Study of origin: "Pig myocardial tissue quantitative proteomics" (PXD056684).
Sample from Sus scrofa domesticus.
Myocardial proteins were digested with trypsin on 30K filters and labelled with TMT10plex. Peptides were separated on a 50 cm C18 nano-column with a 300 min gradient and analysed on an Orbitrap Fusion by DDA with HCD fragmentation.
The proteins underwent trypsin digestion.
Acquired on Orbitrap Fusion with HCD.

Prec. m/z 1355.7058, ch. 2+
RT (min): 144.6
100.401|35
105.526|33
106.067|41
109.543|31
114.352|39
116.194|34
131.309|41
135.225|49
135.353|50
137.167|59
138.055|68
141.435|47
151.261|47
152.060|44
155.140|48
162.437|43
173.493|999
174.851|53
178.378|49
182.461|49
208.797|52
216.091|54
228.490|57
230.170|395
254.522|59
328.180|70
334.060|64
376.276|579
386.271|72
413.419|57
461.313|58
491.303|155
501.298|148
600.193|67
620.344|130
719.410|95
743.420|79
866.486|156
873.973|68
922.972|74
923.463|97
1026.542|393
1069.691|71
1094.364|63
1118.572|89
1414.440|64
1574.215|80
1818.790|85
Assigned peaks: 376.276 -> y1+ +K[TMT6plex], 491.303 -> y2+ +D, 620.344 -> y3+ +E, 719.410 -> y4+ +V, 866.486 -> y5+ +F, 1118.572 -> y7+ +HD, 386.271 -> b1+ +[TMT6plex]-R, 501.298 -> b2+ +D, 743.420 -> b4+ +EL, 1026.542 -> b7+ +PAD, 922.972 -> b14++, 230.170 -> cleaved tag
Possible sequences:
1. [TMT6plex]-RDELPADLNPLEHDFVEDK[TMT6plex] | 99%
Modified residues: a TMT 6/10/11-plex tag on the N-terminus and a TMT 6/10/11-plex tag on K19
Elemental formula: C114[13C]8H190N28[15N]2O39
Error: -1.7 ppm
Intensity explained: 45%
Backbone bonds with an ion: 10 of 18
Measured neutral mass: 2709.397 Da
Residues the ladder does not order: E3-L4, P5-D7, L8-E12, H13-D14